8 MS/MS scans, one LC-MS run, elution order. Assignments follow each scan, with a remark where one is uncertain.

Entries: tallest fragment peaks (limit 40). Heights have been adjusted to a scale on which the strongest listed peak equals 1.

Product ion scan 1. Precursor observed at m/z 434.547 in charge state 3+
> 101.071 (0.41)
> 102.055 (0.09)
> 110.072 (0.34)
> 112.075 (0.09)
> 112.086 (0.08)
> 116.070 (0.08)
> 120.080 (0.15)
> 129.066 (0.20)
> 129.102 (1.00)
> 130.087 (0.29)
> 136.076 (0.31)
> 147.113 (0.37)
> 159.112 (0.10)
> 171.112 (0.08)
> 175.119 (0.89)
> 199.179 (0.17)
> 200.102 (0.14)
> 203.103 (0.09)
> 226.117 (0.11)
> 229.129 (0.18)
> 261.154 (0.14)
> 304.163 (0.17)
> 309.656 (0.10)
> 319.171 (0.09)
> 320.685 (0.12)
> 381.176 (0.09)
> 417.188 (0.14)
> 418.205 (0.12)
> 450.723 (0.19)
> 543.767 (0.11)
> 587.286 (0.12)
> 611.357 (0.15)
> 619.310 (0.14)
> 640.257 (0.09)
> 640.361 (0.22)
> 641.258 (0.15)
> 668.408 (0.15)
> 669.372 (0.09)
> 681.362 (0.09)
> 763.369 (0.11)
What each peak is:
- 147.113: y1 +K
- 261.154: y2 +N
- 763.369: y6
- 450.723: y7²⁺ +H
- 543.767: y9²⁺ +SV
- 587.286: y10²⁺ +S
- 129.066: b2 +GA
- 129.102: y1-H2O
- 130.087: y1-NH3
- 101.071: a2
- 110.072: Imm-H
Top hit: GASSVHC[Propionamide]QSLNK 70%

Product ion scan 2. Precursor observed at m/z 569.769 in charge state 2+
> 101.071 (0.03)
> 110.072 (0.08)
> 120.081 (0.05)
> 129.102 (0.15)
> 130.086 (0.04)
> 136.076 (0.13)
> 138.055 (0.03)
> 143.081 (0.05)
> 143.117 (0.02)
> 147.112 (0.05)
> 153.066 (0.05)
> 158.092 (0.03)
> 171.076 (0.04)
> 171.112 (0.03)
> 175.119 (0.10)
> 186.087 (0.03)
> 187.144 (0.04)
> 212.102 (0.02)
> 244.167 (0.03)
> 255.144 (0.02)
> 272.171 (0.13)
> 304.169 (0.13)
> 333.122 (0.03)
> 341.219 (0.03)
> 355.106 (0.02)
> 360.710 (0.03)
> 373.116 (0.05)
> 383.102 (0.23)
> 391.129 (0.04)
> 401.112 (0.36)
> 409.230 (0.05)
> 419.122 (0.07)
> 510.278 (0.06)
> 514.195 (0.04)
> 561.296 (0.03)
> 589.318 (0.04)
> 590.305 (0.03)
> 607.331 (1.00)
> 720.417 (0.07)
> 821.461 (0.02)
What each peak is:
- 175.119: y1 +R
- 272.171: y2 +P
- 409.230: y3 +H
- 510.278: y4 +T
- 607.331: y5 +P
- 304.169: y5²⁺
- 720.417: y6 +L
- 360.710: y6²⁺
- 821.461: y7 +T
- 419.122: b4
- 158.092: y1-NH3
- 255.144: y2-NH3
- 589.318: y5-H2O
- 590.305: y5-NH3
- 401.112: b4-H2O
- 514.195: b5-H2O
- 391.129: a4
- 110.072: Imm-H
Top hit: C[Pyro-carbamidomethyl]SSTLPTHPR 70%

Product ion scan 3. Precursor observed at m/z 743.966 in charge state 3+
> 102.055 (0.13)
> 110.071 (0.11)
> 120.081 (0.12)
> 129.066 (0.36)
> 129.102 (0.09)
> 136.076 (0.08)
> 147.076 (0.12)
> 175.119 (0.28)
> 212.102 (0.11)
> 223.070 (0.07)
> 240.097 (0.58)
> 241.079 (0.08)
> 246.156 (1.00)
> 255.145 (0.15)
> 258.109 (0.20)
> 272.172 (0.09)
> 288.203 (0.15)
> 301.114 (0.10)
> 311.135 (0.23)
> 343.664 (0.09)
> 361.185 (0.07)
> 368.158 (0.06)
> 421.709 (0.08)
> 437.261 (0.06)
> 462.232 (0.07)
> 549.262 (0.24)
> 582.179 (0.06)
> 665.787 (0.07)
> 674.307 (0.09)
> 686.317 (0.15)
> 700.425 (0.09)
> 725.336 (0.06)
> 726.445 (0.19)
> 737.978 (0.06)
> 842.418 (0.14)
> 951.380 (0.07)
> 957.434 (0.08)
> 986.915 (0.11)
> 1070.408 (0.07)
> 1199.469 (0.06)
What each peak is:
- 175.119: y1 +R
- 246.156: y2 +A
- 361.185: y3 +D
- 462.232: y4 +T
- 549.262: y5 +S
- 686.317: y6 +H
- 343.664: y6²⁺
- 842.418: y8 +VG
- 421.709: y8²⁺
- 957.434: y9 +D
- 674.307: y12²⁺ +NFE
- 951.380: y18²⁺
- 258.109: b2 +EQ
- 725.336: y7-H2O
- 665.787: y12-NH3²⁺
- 240.097: b2-H2O
- 241.079: b2-NH3
- 311.135: b3-H2O
- 368.158: b4-H2O
- 102.055: a1
- 129.066: int AG
- 301.114: int AGGD
- 110.071: Imm-H
- 120.081: Imm-F
Top hit: EQAGGDATENFEDVGHSTDAR plus an aluminium ion in place of three protons (+23.958 Da), site not determined 90%

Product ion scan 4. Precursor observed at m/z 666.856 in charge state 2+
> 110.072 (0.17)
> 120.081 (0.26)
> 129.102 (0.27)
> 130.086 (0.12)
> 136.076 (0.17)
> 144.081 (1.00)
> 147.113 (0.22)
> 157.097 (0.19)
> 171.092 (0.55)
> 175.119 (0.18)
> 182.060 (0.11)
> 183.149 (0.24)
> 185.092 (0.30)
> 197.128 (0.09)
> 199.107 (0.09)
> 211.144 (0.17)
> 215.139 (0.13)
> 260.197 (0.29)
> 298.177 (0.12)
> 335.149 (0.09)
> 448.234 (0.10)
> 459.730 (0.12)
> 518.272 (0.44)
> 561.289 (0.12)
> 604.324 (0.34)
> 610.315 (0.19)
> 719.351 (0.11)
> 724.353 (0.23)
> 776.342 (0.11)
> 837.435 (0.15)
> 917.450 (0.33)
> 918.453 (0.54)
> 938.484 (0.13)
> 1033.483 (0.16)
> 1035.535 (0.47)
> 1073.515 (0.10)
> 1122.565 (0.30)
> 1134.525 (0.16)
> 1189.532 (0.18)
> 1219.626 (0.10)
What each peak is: no assignments
Top hit: no reliable match

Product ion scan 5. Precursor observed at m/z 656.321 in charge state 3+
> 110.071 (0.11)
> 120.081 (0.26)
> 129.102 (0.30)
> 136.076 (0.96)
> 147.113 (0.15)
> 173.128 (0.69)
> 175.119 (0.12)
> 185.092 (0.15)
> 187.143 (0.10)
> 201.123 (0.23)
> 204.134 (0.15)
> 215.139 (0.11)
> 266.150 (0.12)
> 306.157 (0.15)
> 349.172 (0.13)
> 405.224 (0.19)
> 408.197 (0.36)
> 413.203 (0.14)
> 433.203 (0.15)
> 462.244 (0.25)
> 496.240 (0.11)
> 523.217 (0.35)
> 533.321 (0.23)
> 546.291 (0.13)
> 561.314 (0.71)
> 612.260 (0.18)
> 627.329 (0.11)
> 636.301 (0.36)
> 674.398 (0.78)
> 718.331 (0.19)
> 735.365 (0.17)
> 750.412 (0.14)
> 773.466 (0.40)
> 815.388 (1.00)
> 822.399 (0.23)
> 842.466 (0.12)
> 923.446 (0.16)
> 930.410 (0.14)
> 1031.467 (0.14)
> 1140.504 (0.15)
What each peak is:
- 147.113: y1 +K
- 349.172: y3 +SD
- 523.217: y4 +C[Propionamide]
- 636.301: y5 +I
- 735.365: y6 +V
- 822.399: y7 +S
- 923.446: y8 +T
- 1140.504: y10 +GC[Carbamidomethyl]
- 201.123: b2 +SL
- 129.102: y1-H2O
- 173.128: a2
- 413.203: int PSVE
Top hit: SLPSVETLGC[Carbamidomethyl]TSVIC[Propionamide]SDK 90%
Chemical formula: C81H139N21O31S2
Bonds covered: 9 of 17

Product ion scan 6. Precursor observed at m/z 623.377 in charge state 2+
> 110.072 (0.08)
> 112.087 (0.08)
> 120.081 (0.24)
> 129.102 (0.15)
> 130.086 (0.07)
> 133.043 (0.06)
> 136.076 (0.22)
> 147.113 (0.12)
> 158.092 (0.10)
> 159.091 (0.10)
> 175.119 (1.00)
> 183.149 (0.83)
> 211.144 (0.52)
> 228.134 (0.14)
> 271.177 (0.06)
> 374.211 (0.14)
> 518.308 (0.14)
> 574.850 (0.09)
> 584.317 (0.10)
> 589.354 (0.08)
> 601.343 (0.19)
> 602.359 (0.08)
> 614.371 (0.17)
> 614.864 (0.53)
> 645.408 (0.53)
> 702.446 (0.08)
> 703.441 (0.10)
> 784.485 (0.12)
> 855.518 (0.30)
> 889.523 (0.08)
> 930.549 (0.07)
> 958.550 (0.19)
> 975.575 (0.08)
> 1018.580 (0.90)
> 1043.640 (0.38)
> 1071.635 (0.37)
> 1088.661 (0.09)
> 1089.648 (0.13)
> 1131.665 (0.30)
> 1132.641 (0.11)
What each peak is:
- 175.119: y1 +R
- 645.408: y5
- 518.308: y8²⁺ +YAR
- 574.850: y9²⁺ +L
- 211.144: b2 +PL
- 374.211: b3 +Y
- 601.343: b5 +AR
- 958.550: b8 +PIF
- 1071.635: b9 +L
- 158.092: y1-NH3
- 271.177: y2-NH3
- 784.485: y6-NH3
- 855.518: y7-NH3
- 1018.580: y8-NH3
- 1131.665: y9-NH3
- 584.317: b5-NH3
- 183.149: a2
- 1043.640: a9
- 614.371: p-H2O²⁺
- 614.864: p-NH3²⁺
- 112.087: Imm-R-NH3
- 120.081: Imm-F
- 136.076: Imm-Y
Top hit: PLYARPIFLR 99%
Chemical formula: C61H96N16O12
Bonds covered: 6 of 9

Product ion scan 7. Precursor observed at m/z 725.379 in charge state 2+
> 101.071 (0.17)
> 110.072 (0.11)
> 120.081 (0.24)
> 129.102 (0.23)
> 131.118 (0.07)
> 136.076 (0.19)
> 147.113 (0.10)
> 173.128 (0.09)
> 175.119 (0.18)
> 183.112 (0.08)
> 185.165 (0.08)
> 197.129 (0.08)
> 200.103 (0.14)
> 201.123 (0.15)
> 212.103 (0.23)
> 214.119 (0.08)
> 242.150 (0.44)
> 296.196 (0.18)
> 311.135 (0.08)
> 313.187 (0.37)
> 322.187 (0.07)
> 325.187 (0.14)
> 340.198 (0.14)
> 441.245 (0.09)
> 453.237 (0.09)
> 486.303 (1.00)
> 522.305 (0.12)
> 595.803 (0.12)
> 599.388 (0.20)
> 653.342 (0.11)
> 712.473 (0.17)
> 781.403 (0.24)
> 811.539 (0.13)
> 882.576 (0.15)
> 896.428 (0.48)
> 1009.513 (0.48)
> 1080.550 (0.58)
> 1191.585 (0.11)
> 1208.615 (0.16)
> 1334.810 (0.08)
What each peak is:
- 175.119: y1 +R
- 322.187: y2 +F
- 522.305: y4 +SL
- 653.342: y5 +M
- 781.403: y6 +Q
- 896.428: y7 +D
- 1009.513: y8 +I
- 1080.550: y9 +A
- 1208.615: y10 +Q
- 242.150: b3 +GAL
- 441.245: b5 +QA
- 1191.585: y10-NH3
- 595.803: y10-H2O²⁺
- 101.071: a2
- 173.128: int SL-CO
- 183.112: int SL-H2O
- 200.103: int QA
- 201.123: int SL
- 313.187: int ALQ
- 120.081: Imm-F
Top hit: GALQAIDQMSLFR 99%
Chemical formula: C63H104N18O19S
Bonds covered: 9 of 12

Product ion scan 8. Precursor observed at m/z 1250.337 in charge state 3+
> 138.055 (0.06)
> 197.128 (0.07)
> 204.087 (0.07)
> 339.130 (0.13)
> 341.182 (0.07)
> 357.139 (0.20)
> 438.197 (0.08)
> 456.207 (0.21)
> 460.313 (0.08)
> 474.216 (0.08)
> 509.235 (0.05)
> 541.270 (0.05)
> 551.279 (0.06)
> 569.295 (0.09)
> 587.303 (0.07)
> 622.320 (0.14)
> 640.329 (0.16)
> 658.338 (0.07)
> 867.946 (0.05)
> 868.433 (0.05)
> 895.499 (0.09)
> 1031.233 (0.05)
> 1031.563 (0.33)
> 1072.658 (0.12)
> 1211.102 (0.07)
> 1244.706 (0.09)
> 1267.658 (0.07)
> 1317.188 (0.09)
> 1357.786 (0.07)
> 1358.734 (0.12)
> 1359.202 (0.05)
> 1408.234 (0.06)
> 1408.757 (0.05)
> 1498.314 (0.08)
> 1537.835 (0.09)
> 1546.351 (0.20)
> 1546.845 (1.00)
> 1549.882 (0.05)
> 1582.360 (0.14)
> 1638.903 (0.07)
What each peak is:
- 460.313: y4
- 1072.658: y10
- 1244.706: y12 +GD
- 1357.786: y13 +L
- 1546.351: y28²⁺
- 474.216: b5
- 587.303: b6 +L
- 658.338: b7 +A
- 1537.835: y28-NH3²⁺
- 357.139: b4-H2O
- 456.207: b5-H2O
- 569.295: b6-H2O
- 640.329: b7-H2O
Top hit: N[Deamidated]GTTVLAPPDVQQQYLSSIQHLLGDGLTELVTVIK 60%

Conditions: Organism of origin: Mus musculus. Sample details: genotype: wild type; material: intestine; extract: integral membrane fraction (carbonate-extracted); time: adult. Proteins were proteolysed with trypsin.